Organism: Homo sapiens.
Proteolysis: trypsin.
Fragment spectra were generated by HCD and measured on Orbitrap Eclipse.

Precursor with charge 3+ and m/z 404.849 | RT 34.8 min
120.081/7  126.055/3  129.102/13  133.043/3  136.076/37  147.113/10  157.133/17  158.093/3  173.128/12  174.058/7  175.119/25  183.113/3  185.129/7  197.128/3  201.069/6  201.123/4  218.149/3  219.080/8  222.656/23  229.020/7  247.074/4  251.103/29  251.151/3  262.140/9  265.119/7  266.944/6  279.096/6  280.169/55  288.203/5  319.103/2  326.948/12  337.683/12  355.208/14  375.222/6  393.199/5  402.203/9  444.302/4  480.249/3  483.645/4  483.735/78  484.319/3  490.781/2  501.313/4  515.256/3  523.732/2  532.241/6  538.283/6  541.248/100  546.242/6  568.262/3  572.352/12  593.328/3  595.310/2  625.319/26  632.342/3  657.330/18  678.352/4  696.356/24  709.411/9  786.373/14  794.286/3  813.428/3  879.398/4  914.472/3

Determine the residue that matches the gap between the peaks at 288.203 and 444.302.
The gap is 156.099, which matches arginine (R), residue mass 156.101.

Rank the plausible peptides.
MDYEDDRLR
Confidence: almost certain

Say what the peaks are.
541.248 = y8^2, 483.735 = y7^2, 280.169 = y4^2, 136.076 = Imm-Y, 251.103 = internal-DY-CO, 175.119 = y1, 222.656 = y3^2, 657.330 = y5-NH3, 786.373 = y6-NH3, 337.683 = y5^2, 402.203 = y6^2, 219.080 = a2, 532.241 = y8-H2O^2, 279.096 = internal-DY, 288.203 = y2, 393.199 = y6-H2O^2, 444.302 = y3, 247.074 = b2, 158.093 = y1-NH3

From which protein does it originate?
Matrin-3 (MATR3, P43243), residues 217 to 225.